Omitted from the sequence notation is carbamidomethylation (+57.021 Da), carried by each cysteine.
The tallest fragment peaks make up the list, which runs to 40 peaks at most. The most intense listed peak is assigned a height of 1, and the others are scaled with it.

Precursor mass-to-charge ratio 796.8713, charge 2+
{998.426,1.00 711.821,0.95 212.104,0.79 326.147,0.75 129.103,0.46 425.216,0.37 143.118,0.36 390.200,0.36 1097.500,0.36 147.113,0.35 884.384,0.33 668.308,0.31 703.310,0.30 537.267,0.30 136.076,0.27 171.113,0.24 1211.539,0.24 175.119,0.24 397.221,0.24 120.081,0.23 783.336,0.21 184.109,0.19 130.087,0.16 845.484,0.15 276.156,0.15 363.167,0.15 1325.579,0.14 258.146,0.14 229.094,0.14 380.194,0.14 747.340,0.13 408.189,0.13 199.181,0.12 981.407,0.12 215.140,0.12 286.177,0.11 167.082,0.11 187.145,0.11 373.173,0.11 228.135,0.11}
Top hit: VAPNNVNTDMFNEK (0.99)
PTMs: none; Formula: C67H105N19O24S; Monoisotopic mass: 1591.7301 Da; Precursor mass error: -1.3 ppm; Bonds covered: 13 of 13; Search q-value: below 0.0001
Fragment ions:
147.11	y1
276.16	y2
390.20	y3
537.27	y4
668.31	y5
783.34	y6
884.38	y7
998.43	y8
1097.50	y9
1211.54	y10
1325.58	y11
711.82	y12²⁺
747.34	y13²⁺
171.11	b2
129.10	y1-H2O
130.09	y1-NH3
258.15	y2-H2O
373.17	y3-NH3
981.41	y8-NH3
703.31	y12-NH3²⁺
143.12	a2
184.11	internal PN-CO
212.10	internal PN
229.09	internal NN
326.15	internal PNN
425.22	internal PNNV
120.08	F immonium

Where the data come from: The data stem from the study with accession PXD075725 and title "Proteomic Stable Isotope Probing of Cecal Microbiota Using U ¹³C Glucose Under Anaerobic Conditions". Recorded for this sample: organism: mouse cecal microbiota; treatment: 100% U-13C glucose labelling; medium: deoxygenated M9 medium with 0.3 g/L sodium thioglycolate; setting: anaerobic incubation. Peptides were produced with trypsin as the protease. Instrument and fragmentation method: Orbitrap Fusion Lumos, HCD.